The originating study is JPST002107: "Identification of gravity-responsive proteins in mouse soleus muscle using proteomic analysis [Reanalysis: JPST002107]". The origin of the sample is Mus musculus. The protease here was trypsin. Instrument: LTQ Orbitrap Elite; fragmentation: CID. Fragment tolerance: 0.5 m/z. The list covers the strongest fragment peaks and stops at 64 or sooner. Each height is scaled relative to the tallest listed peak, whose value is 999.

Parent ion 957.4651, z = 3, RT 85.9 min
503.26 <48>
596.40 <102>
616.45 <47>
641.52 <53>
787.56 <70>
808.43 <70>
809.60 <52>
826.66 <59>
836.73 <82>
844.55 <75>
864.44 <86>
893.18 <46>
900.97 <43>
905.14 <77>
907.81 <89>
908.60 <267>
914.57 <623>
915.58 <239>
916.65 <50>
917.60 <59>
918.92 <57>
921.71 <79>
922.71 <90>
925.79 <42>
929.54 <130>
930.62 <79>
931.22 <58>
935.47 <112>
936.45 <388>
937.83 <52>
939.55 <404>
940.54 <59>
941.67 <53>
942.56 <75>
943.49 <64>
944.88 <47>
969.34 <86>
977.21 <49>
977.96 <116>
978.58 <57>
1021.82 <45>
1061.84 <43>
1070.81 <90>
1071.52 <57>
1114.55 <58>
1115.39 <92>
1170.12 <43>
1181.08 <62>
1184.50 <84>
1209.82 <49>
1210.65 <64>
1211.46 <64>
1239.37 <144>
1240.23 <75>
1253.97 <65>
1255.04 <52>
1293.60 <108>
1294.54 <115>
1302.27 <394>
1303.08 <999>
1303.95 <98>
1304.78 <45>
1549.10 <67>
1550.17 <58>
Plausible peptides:
  AGHPFMWNEHLGYVLTCPSNLGTGLR | fairly high, 90%
PTMs: none | Calculated monoisotopic mass: 2869.3792 Da | Precursor error: -2.0 ppm | Backbone bonds with an ion: 7 of 25 | Protein: Creatine kinase M-type (Ckm, P07310) | Protein positions: 267-292 | Precursor neutral mass: 2869.373 Da | Order not fixed by the main ion series: A1-H3, P4-F5, W7-E9, H10-C17, P18-S19, N20-L21, G22-R26
Ion assignments: 503.26 y5, 836.73 y22+++ or b23-H2O+++, 900.97 y17++, 914.57 y9, 915.58 y9 13C, 1070.81 b19++, 1115.39 y20++, 1181.08 y21++, 1184.50 b21++, 1294.54 y23-H2O++ or y23-NH3++, 1303.08 y23++